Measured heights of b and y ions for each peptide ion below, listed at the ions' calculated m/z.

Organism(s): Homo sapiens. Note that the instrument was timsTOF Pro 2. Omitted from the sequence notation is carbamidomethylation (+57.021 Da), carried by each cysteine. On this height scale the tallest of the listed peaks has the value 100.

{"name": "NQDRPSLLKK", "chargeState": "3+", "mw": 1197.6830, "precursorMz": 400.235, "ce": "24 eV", "mz": [275.208,388.292,478.798,501.376,526.796,542.827,588.408,685.461,698.322,841.562], "int": [90.7,41.3,45.3,100.0,37.3,33.3,76.0,40.0,70.7,54.7], "annotation": ["y2","y3","y8++","y4","b9++","y9++","y5","y6","b6","y7"]}

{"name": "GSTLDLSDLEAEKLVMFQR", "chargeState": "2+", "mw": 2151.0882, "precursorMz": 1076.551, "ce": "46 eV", "mz": [303.178,450.246,581.286,587.304,674.336,680.355,789.362,793.439,902.447,921.534,1050.576,1102.526,1121.614,1231.569,1250.656,1359.664,1363.740,1571.816], "int": [40.3,69.3,79.1,17.7,50.0,100.0,17.7,19.4,67.7,21.0,19.4,16.1,16.1,40.3,77.4,17.7,17.7,19.4], "annotation": ["y2","y3","y4","b6","b7","y5","b8","y6","b9","y7","y8","b11","y9","b12","y10","b13","y11","b15"]}

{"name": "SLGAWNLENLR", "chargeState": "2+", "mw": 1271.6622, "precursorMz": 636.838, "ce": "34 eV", "mz": [201.123,258.145,288.203,329.182,402.246,515.261,531.289,629.304,644.373,742.388,758.416,944.495,1015.532,1072.553], "int": [5.8,43.3,31.6,42.1,31.6,32.7,68.4,25.1,74.9,18.1,100.0,57.3,43.3,94.1], "annotation": ["b2","b3","y2","b4","y3","b5","y4","b6","y5","b7","y6","y7","y8","y9"]}

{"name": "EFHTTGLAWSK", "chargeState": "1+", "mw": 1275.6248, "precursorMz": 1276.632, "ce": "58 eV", "mz": [414.177,491.261,515.225,604.345,616.273,661.367,673.294,762.414,786.378,857.415,863.462,1000.521,1043.495,1130.526,1147.589], "int": [48.8,7.8,16.3,19.4,26.4,46.5,40.3,17.1,26.4,100.0,41.9,29.5,41.9,30.2,38.0], "annotation": ["b3","y4","b4","y5","b5","y6","b6","y7","b7","b8","y8","y9","b9","b10","y10"]}

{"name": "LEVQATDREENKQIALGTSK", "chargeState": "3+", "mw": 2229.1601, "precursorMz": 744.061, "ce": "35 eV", "mz": [243.134,335.193,342.202,409.243,473.290,505.298,530.311,576.335,689.419,737.405,771.381,817.478,845.442,880.961,944.990,994.524,1042.516,1042.535,1059.045], "int": [100.0,36.5,14.1,60.0,52.9,34.1,61.2,11.8,24.7,56.5,69.4,47.1,14.1,60.0,72.9,95.3,24.7,52.9,85.9], "annotation": ["b2","y3","b3","y8++","y9++","y5","y10++","y6","y7","y13++","b13++","y8","y15++","y16++","y17++","y18++","b9","b19++","y19++"]}

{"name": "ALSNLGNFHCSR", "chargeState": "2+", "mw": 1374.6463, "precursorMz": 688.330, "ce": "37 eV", "mz": [272.160,422.182,499.287,559.241,706.309,817.420,820.352,877.373,990.457,1104.500,1191.532], "int": [36.0,100.0,37.0,63.0,27.0,50.0,50.0,24.0,36.0,58.0,12.0], "annotation": ["b3","y3","b5","y4","y5","b8","y6","y7","y8","y9","y10"]}

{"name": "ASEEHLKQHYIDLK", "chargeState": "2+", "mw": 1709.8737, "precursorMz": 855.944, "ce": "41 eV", "mz": [260.197,375.224,488.308,554.221,651.371,667.305,788.430,923.458,1044.584,1060.517,1157.668,1223.580,1294.727,1336.664,1451.691], "int": [30.3,63.1,59.2,100.0,14.5,85.5,36.8,14.5,14.5,13.2,15.8,64.5,47.4,14.5,54.0], "annotation": ["y2","y3","y4","b5","y5","b6","y6","b8","y8","b9","y9","b10","y10","b11","b12"]}

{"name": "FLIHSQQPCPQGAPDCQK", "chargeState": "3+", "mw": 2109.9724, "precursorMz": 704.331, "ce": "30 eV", "mz": [261.160,275.171,324.145,363.700,374.244,427.730,435.202,452.203,476.256,500.729,511.303,550.229,556.271,580.745,598.335,604.798,629.271,647.282,668.827,693.300,697.338,718.319,726.393,732.856,757.330,775.340,800.846,854.452,903.399,925.917,982.459,1000.452,1111.535,1160.482,1208.588,1257.535,1336.647,1464.705], "int": [14.5,5.9,7.7,9.3,14.1,21.1,27.7,6.6,29.7,83.7,17.2,12.2,19.7,5.4,19.5,12.5,53.8,100.0,24.0,11.8,13.8,17.9,15.2,17.0,23.4,47.2,9.8,65.3,10.7,2.5,2.3,48.5,23.6,7.9,8.6,7.9,2.3,3.2], "annotation": ["b2","y2","y5++","b6++","b3","b7++","y3","y8++","b8++","y9++","b4","y4","b9++","y10++","b5","b10++","y11++","y5","b11++","y12++","b12++","y6","b6","b13++","y13++","y7","y14++","b7","y8","y16++","y17++","y9","b9","y10","b10","y11","b11","b13"]}